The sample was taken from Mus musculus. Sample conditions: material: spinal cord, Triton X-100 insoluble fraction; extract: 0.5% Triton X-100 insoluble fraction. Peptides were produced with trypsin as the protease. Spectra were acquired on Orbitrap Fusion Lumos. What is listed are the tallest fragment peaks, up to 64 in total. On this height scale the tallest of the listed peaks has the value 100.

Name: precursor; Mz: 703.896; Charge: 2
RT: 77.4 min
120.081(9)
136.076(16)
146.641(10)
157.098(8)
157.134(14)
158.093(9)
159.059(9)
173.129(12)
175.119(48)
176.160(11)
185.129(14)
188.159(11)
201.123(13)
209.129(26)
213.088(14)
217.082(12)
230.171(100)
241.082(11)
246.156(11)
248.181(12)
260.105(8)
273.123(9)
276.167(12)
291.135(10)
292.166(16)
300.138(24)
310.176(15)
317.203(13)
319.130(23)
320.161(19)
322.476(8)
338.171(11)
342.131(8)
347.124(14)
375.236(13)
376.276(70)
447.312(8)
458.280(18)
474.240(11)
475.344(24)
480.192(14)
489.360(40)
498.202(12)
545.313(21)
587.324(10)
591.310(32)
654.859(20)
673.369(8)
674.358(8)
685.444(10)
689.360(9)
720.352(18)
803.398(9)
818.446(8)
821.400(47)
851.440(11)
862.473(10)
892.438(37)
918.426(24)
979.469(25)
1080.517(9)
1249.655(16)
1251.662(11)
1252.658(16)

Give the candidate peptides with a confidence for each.
[TMT6plex]-SLDEEDLK[TMT6plex] [very high]

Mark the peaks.
230.171 (intact tag), 317.203 (b1+), 376.276 (y1+), 489.360 (y2+), 545.313 (b3+), 674.358 (b4+), 803.398 (b5+), 862.473 (y5+), 918.426 (b6+)

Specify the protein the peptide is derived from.
Deoxynucleotidyltransferase terminal-interacting protein 2 (Dnttip2, Q8R2M2), residues 300 to 307.

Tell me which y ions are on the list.
y1, y2 and y5.

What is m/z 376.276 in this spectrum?
It is y1+ at m/z 376.276: the last residue (K), charge 1+.

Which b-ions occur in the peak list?
b1, b3, b4, b5 and b6.